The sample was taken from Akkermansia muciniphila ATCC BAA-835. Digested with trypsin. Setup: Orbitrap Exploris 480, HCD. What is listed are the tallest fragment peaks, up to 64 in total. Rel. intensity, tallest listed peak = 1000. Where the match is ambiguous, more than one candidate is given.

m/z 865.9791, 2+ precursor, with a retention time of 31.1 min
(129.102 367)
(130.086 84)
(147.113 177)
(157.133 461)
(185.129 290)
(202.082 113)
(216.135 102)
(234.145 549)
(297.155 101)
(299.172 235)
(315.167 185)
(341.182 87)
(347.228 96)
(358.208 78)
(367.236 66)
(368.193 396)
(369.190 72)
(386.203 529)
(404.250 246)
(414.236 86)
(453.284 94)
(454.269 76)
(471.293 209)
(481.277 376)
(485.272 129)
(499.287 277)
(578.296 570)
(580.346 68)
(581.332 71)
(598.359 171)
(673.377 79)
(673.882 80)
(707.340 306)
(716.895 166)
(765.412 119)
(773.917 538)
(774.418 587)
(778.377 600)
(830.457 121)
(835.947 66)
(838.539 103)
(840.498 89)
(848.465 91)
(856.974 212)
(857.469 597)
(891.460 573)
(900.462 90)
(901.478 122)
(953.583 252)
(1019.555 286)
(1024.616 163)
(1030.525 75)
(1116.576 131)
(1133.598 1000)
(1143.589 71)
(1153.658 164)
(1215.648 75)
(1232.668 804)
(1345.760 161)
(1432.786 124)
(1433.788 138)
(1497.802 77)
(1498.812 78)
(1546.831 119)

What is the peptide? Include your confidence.
AINSLVNKLAEC[+71.0371]GLSK
How sure: 0.90

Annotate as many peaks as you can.
y1 147.113; y2 234.145; y3 347.228; y4 404.250; y5 578.296; y6 707.340; y7 778.377; y8 891.460; y9 1019.555; y10 1133.598; y11 1232.668; y12 1345.760; y12++ 673.377; y13 1432.786; y13++ 716.895; y14 1546.831; y14++ 773.917; y15++ 830.457; b2 185.129; b3 299.172; b4 386.203; b5 499.287; b6 598.359; b8 840.498; b9 953.583; b10 1024.616; b11 1153.658; b14 1497.802; y1-H2O 129.102; y1-NH3 130.086; y2-H2O 216.135; y10-NH3 1116.576; y11-NH3 1215.648; b4-H2O 368.193; b5-H2O 481.277; b6-H2O 580.346; b6-NH3 581.332; a2 157.133; a4 358.208; a5 471.293; precursor-H2O++ 856.974; precursor-NH3++ 857.469; internal NS 202.082; internal INS-H2O 297.155; internal INS 315.167; internal NSLV 414.236; y12++ M+1 673.882; y14++ M+1 774.418; y13 M+1 1433.788; b14 M+1 1498.812

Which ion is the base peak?
At m/z 1133.598 the ion is y10, which denotes the last 10 residues (NKLAECGLSK), charge 1+.

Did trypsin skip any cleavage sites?
1 in total, after K8.